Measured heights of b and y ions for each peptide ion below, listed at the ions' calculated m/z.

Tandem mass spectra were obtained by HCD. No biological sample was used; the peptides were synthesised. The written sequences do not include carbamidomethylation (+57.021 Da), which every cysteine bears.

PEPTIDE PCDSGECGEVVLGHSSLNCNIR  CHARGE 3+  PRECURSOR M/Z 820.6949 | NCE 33
175.119 : 620 <y1>; 258.091 : 538 <b2>; 550.767 : 355 <y9++>
635.820 : 202 <y11++>; 676.320 : 232 <y5>; 789.404 : 400 <y6>
876.436 : 573 <y7>; 907.935 : 245 <y16++>; 963.468 : 1000 <y8>
1000.967 : 241 <y18++>; 1044.484 : 391 <y19++>; 1100.527 : 448 <y9>
1101.997 : 254 <y20++>; 1157.548 : 917 <y10>; 1270.632 : 560 <y11>
1369.700 : 329 <y12>

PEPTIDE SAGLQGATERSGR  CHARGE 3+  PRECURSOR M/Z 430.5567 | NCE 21
159.076 : 148 <b2>; 175.119 : 1 <y1>; 216.098 : 63 <b3>
238.140 : 2 <y4++>; 302.662 : 1 <y5++>; 319.172 : 1 <y3>
329.182 : 29 <b4>; 353.186 : 9 <y6++>; 388.704 : 10 <y7++>
417.215 : 206 <y8++>; 457.241 : 8 <b5>; 475.274 : 2 <y4>
481.244 : 388 <y9++>; 514.262 : 1 <b6>; 537.786 : 82 <y10++>
558.276 : 8 <b12++>; 566.297 : 1000 <y11++>; 585.299 : 1 <b7>
601.815 : 42 <y12++>; 833.422 : 1 <y8>

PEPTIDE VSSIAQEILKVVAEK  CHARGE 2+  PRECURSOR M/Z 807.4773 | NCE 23
147.113 : 489 <y1>; 274.140 : 113 <b3>; 276.155 : 419 <y2>
347.193 : 987 <y3>; 387.224 : 112 <b4>; 446.261 : 566 <y4>
458.261 : 277 <b5>; 545.329 : 393 <y5>; 584.850 : 74 <b11++>
586.320 : 97 <b6>; 614.369 : 522 <y11++>; 670.911 : 434 <y12++>
673.424 : 584 <y6>; 714.427 : 1000 <y13++>; 715.362 : 268 <b7>
734.424 : 272 <b14++>; 757.943 : 582 <y14++>; 786.508 : 615 <y7>
828.446 : 310 <b8>; 899.592 : 507 <y8>; 941.530 : 229 <b9>
1028.635 : 652 <y9>; 1156.694 : 574 <y10>; 1168.694 : 249 <b11>
1227.731 : 937 <y11>; 1267.762 : 542 <b12>; 1338.799 : 316 <b13>
1467.842 : 264 <b14>

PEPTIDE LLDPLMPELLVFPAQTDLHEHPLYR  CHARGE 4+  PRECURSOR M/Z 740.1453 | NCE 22
227.175 : 212 <b2>; 342.202 : 185 <b3>; 526.267 : 271 <y13+++>
552.339 : 71 <b5>; 575.290 : 247 <y14+++>; 608.313 : 56 <y15+++>
683.380 : 233 <b6>; 685.378 : 34 <y5>; 704.852 : 61 <y11++>
759.067 : 240 <y19+++>; 788.897 : 1000 <y13++>; 802.747 : 43 <y20+++>
814.421 : 52 <y6>; 862.431 : 560 <y14++>; 872.793 : 246 <y22+++>
874.133 : 46 <b23+++>; 909.475 : 124 <b8>; 911.135 : 260 <y23+++>
911.965 : 208 <y15++>; 951.480 : 66 <y7>; 968.507 : 85 <y16++>
1022.559 : 131 <b9>; 1135.643 : 122 <b10>; 1138.097 : 101 <y19++>
1234.712 : 80 <b11>

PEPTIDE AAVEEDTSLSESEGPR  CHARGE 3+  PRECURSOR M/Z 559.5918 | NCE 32
143.081 : 306 <b2>; 165.100 : 4 <y3++>; 175.119 : 138 <y1>
242.150 : 119 <b3>; 272.172 : 88 <y2>; 273.138 : 22 <y5++>
329.193 : 542 <y3>; 371.193 : 46 <b4>; 381.175 : 44 <y7++>
458.236 : 228 <y4>; 481.233 : 15 <y9++>; 500.235 : 57 <b5>
545.268 : 855 <y5>; 615.262 : 49 <b6>; 674.310 : 418 <y6>
716.310 : 8 <b7>; 761.342 : 1000 <y7>; 803.342 : 9 <b8>
803.366 : 9 <y15++>; 874.427 : 187 <y8>; 916.426 : 11 <b9>
961.458 : 48 <y9>; 1062.506 : 9 <y10>; 1177.533 : 16 <y11>

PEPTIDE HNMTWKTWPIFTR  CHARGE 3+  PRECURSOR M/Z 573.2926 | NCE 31
175.119 : 95 <y1>; 252.109 : 112 <b2>; 317.190 : 165 <y5++>
383.150 : 26 <b3>; 410.229 : 22 <y6++>; 423.235 : 102 <y3>
450.213 : 35 <b7++>; 484.197 : 86 <b4>; 536.319 : 104 <y4>
543.253 : 75 <b8++>; 633.372 : 1000 <y5>; 670.277 : 90 <b5>
733.884 : 33 <y11++>; 790.906 : 57 <y12++>; 798.372 : 90 <b6>
819.451 : 224 <y6>; 899.419 : 21 <b7>; 920.499 : 229 <y7>

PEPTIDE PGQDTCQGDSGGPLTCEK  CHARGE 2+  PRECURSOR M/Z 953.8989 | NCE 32
147.113 : 232 <y1>; 155.081 : 160 <b2>; 276.155 : 282 <y2>
283.140 : 674 <b3>; 398.167 : 975 <b4>; 436.186 : 1000 <y3>
499.215 : 185 <b5>; 537.234 : 971 <y4>; 650.318 : 78 <y5>
659.245 : 162 <b6>; 747.371 : 567 <y6>; 787.304 : 201 <b7>
804.392 : 336 <y7>; 844.325 : 49 <b8>; 861.413 : 380 <y8>
905.373 : 25 <y17++>; 948.445 : 721 <y9>; 959.352 : 368 <b9>
1046.384 : 46 <b10>; 1063.472 : 199 <y10>; 1120.494 : 714 <y11>
1160.427 : 193 <b12>; 1248.552 : 145 <y12>; 1370.564 : 96 <b14>
1408.583 : 258 <y13>; 1471.612 : 33 <b15>; 1509.631 : 183 <y14>
1624.658 : 152 <y15>

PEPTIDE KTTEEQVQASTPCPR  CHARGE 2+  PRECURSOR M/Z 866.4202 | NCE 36
175.119 : 204 <y1>; 230.150 : 47 <b2>; 272.172 : 152 <y2>
432.202 : 57 <y3>; 529.255 : 460 <y4>; 589.283 : 73 <b5>
630.303 : 167 <y5>; 717.335 : 590 <y6>; 717.341 : 590 <b6>
788.372 : 570 <y7>; 816.410 : 57 <b7>; 916.431 : 1000 <y8>
1015.499 : 709 <y9>; 1015.505 : 709 <b9>; 1143.557 : 462 <y10>
1272.600 : 364 <y11>; 1401.643 : 184 <y12>; 1502.690 : 185 <y13>
1603.738 : 114 <y14>